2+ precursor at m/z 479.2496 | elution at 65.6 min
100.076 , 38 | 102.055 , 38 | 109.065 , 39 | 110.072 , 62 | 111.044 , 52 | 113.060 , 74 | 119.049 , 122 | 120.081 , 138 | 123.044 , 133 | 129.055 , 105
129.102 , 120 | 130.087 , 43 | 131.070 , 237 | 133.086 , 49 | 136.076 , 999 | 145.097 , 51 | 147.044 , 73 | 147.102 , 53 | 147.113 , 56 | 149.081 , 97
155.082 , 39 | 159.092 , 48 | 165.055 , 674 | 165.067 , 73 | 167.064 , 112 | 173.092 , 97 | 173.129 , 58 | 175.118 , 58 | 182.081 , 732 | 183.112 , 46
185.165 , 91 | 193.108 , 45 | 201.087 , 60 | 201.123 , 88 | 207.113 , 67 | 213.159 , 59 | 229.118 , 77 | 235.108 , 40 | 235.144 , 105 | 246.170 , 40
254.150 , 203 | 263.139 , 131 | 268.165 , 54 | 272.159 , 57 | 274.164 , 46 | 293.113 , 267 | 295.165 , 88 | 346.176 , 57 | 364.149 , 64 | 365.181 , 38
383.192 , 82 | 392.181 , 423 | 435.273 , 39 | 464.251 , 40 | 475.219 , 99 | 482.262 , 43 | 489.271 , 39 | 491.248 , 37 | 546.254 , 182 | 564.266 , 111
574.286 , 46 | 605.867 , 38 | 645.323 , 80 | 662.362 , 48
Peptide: ATVYEVIY (confident)
Modified residues: none | Molecular formula: C46H68N8O14 | Share of listed intensity explained: 42% | Observed mass: 956.485 Da | Order not shown by the fragments: A1-T2, Y4-E5
Matched peaks: 102.055 [imm(E)], 136.076 [imm(Y)], 145.097 [a2], 155.082 [b2-H2O], 173.092 [b2], 182.081 [y1], 254.150 [b3-H2O], 272.159 [b3], 295.165 [y2], 392.181 [internal VYE], 491.248 [internal VYEV], 546.254 [b5-H2O], 564.266 [b5], 645.323 [b6-H2O]

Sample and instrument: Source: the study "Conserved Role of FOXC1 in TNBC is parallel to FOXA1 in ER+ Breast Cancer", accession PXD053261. In terms of species, the sample is from Homo sapiens. Sample conditions: strain: BT-549; material: cells (chromatin lysate); health: triple-negative breast cancer; medium: RPMI 1640 with 10% FBS; treatment: anti-FOXC1 pull-down; extract: RIME immunoprecipitation, on-bead tryptic digest. Proteins were subjected to digestion with trypsin. Acquired on Q Exactive HF with HCD.